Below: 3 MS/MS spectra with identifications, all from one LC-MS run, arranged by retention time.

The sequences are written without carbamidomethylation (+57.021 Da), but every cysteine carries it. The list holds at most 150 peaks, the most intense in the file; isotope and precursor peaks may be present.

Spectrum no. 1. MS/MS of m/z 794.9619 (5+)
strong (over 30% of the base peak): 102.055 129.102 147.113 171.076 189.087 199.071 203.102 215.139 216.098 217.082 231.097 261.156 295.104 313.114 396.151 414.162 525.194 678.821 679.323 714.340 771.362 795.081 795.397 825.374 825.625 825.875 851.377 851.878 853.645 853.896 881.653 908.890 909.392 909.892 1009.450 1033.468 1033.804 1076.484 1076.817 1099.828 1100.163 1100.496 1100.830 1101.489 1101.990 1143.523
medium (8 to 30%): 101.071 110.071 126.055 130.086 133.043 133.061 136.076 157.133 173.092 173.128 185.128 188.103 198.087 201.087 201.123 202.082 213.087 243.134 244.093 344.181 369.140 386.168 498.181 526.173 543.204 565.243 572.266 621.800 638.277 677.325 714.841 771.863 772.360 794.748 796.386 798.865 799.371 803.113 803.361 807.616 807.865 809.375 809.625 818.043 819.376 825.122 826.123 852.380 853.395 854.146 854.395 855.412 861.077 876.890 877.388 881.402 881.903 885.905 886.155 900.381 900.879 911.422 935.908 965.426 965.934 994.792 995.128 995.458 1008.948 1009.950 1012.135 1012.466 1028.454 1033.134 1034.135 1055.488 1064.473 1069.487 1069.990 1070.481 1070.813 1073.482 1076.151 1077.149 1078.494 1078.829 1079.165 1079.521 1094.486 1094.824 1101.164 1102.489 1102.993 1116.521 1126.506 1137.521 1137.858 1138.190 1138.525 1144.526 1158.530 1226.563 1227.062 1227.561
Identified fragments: y1 +K 147.113, y2 +N 261.156, y5 +PW[+3.9949]E 677.325, y8 +YM[+15.9949]R 1143.523, y8^2 572.266, y9^2 +V 621.800, y10^2 +N 678.821, y11^2 +A 714.340, y12^2 +N 771.362, y13^2 +C 851.377, y14^2 +D 908.890, y15^2 +L 965.426, y16^2 +S 1008.948, y20^2 1226.563, y20^3 818.043, y24^3 994.792, y25^3 +D 1033.134, y26^3 +E 1076.151, y27^3 +A 1099.828, y28^3 +L 1137.521, b2 +ES 217.082, y1-18 129.102, y1-17 130.086, y8-64 1079.521, y8-17 1126.506, y13-64^2 819.376, y14-17^2 900.381, y17-17^2 1064.473, b2-18 199.071, b3-18 313.114, b4-18 414.162, b5-18 543.204, b15-17^2 876.890, b19-17^2 1069.487, a1 102.055, a2 189.087, int(TEL) 344.181, immonium Q 101.071, immonium H 110.071, immonium C(cam) 133.043, immonium Y 136.076, y10^2 isotope 679.323, y11^2 isotope 714.841, y12^2 isotope 771.863, y12^2 2nd isotope 772.360, y13^2 isotope 851.878, y13^2 2nd isotope 852.380, b15-17^2 isotope 877.388, y14-17^2 isotope 900.879, y14^2 isotope 909.392, y14^2 2nd isotope 909.892, y15^2 isotope 965.934, y24^3 isotope 995.128, y24^3 2nd isotope 995.458, y16^2 isotope 1009.450, y16^2 2nd isotope 1009.950, y25^3 isotope 1033.468, y25^3 2nd isotope 1033.804, y25^3 3rd isotope 1034.135, b19-17^2 isotope 1069.990, y26^3 isotope 1076.484, y26^3 2nd isotope 1076.817, y26^3 3rd isotope 1077.149, y27^3 isotope 1100.163, y27^3 2nd isotope 1100.496, y27^3 3rd isotope 1100.830, y28^3 isotope 1137.858, y28^3 2nd isotope 1138.190, y28^3 3rd isotope 1138.525, y8 isotope 1144.526, y20^2 isotope 1227.062, y20^2 2nd isotope 1227.561
Match: ESNTELAEDCEIKHLGQSLDCNANVYM[+15.9949]RPW[+3.9949]ENK
Posterior probability: 85%
Lower-ranked matches: none close
Modifications: oxidation on M27 and oxidation to kynurenine on W30
Error: +4.1 ppm
Source protein: Kininogen-1 (Kng1, O08677)
Species: Mus musculus

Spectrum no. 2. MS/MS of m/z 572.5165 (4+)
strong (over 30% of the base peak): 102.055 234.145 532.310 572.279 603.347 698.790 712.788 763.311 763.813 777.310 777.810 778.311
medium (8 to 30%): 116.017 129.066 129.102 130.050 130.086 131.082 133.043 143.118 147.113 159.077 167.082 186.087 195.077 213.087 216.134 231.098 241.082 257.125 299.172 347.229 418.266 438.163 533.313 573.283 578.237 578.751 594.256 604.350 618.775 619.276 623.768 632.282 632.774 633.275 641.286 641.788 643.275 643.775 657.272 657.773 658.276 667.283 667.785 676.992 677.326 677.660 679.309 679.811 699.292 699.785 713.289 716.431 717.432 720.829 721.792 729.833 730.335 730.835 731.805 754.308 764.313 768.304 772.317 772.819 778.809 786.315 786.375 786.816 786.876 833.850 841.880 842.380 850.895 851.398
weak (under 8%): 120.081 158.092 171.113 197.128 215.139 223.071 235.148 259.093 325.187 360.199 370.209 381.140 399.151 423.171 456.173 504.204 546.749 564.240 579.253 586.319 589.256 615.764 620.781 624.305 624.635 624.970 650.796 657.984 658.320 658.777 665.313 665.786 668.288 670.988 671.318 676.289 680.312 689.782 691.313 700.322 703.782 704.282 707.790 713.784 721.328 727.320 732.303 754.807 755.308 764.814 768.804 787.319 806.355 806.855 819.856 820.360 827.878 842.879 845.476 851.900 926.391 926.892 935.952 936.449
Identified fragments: y1 +K 147.113, y2 +S 234.145, y3 +L 347.229, y4 +A 418.266, y5 +N 532.310, y6 +A 603.347, y7 +I 716.431, y11^2 594.256, y12^2 +I 650.796, y13^2 +G 679.309, y14^2 +T 729.833, y15^2 +L 786.375, y16^2 +E 850.895, y18^2 +GI 935.952, b2 +EE 259.093, y1-18 129.102, y1-17 130.086, y2-18 216.134, y6-17 586.319, y14-18^2 720.829, b2-18 241.082, b4-18 399.151, b5-18 456.173, a1 102.055, a2 231.098, int(ANA) 257.125, int(IAN) 299.172, int(IANA) 370.209, immonium C(cam) 133.043, y2 isotope 235.148, y5 isotope 533.313, y6 isotope 604.350, y13^2 isotope 679.811, y13^2 2nd isotope 680.312, y7 isotope 717.432, y14-18^2 isotope 721.328, y14^2 isotope 730.335, y14^2 2nd isotope 730.835, y15^2 isotope 786.876, y16^2 isotope 851.398, y16^2 2nd isotope 851.900, y18^2 isotope 936.449
Match: EEGTGIELTGIGSCEIANALSK with a calcium ion in place of two protons (+37.947 Da) (unlocalised)
Posterior probability: 90%
Lower-ranked matches: none close
Source protein: Pregnancy zone protein (Pzp, Q61838)
Species: Mus musculus

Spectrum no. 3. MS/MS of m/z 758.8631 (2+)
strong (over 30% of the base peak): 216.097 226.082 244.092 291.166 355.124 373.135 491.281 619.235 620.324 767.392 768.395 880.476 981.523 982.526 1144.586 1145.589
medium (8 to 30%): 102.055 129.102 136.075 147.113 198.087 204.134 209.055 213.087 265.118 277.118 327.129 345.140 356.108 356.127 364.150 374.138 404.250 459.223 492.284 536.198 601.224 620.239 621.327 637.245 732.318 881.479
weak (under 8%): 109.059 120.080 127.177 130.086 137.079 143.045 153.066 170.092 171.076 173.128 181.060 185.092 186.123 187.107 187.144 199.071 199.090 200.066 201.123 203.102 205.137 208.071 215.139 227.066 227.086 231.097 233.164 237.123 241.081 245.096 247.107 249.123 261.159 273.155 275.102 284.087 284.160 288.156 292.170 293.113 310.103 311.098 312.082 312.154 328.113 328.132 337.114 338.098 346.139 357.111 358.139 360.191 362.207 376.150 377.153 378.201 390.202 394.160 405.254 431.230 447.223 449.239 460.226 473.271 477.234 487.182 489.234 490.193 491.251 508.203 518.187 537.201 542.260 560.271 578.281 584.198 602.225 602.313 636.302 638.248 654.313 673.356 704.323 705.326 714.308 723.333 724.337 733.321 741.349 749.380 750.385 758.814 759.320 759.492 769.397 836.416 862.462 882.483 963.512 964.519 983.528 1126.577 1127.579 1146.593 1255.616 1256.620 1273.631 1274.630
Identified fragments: y1 +K 147.113, y2 +G 204.134, y3 +S 291.166, y4 +I 404.250, y5 +S 491.281, y6 +E 620.324, y7 +F 767.392, y8 +L 880.476, y9 +T 981.523, y10 +Y 1144.586, y11 +E 1273.631, b1 +[+27.9949]-N 143.045, b2 +T 244.092, b3 +E 373.135, b4 +Y 536.198, b5 +T 637.245, y1-18 129.102, y1-17 130.086, y2-18 186.123, y2-17 187.107, y3-18 273.155, y5-18 473.271, y6-18 602.313, y7-18 749.380, y8-18 862.462, y9-18 963.512, y10-18 1126.577, y11-18 1255.616, b2-18 226.082, b2-17 227.066, b3-18 355.124, b3-17 356.108, b4-18 518.187, b5-18 619.235, b6-18 732.318, a2 216.097, a3 345.140, a4 508.203, int(SI-28) 173.128, int(TL-28) 187.144, int(SI) 201.123, int(TE-28) 203.102, int(TE-18) 213.087, int(TL) 215.139, int(TE) 231.097, int(LF-28) 233.164, int(YT-28) 237.123, int(YT-18) 247.107, int(FE-28) 249.123, int(LF) 261.159, int(YT) 265.118, int(EY-18) 275.102, int(FE) 277.118, int(SIS) 288.156, int(EY) 293.113, int(FES-18) 346.139, int(YTL-18) 360.191, int(TLF) 362.207, int(FES) 364.150, int(TEY-18) 376.150, int(YTL) 378.201, int(LFE) 390.202, int(TEY) 394.160, int(LFES) 477.234, int(TLFE) 491.251, immonium E 102.055, immonium F 120.080, immonium Y 136.075, immonium Y isotope 137.079, y2 isotope 205.137, b2-18 isotope 227.086, b2 isotope 245.096, y3 isotope 292.170, b3-18 isotope 356.127, b3-17 isotope 357.111, b3 isotope 374.138, int(TEY-18) isotope 377.153, y4 isotope 405.254, y5 isotope 492.284, b4 isotope 537.201, b5-18 isotope 620.239, y6 isotope 621.327, b5 isotope 638.248, b6-18 isotope 733.321, y7-18 isotope 750.385, y7 isotope 768.395, y7 2nd isotope 769.397, y8 isotope 881.479, y8 2nd isotope 882.483, y9-18 isotope 964.519, y9 isotope 982.526, y9 2nd isotope 983.528, y10-18 isotope 1127.579, y10 isotope 1145.589, y10 2nd isotope 1146.593, y11-18 isotope 1256.620, y11 isotope 1274.630
Match: [+27.9949]-NTEYTLFESISGK
Posterior probability: 85%
Lower-ranked matches: none close
Modifications: formylation on the N-terminus
Error: +1.5 ppm
Source protein: Leukemia inhibitory factor receptor (Lifr, P42703)
Species: Mus musculus

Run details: The biological material was derived from Mus musculus. Proteins from plasma digested with trypsin, peptides fractionated offline (Dionex Ultimate 3000), separated by Easy-nLC 1200 and measured on Orbitrap Exploris 480 or Q Exactive HF; DDA library runs, DIA for samples. Sample conditions: material: blood plasma. Digestion was done with trypsin. Fragmentation was carried out by HCD.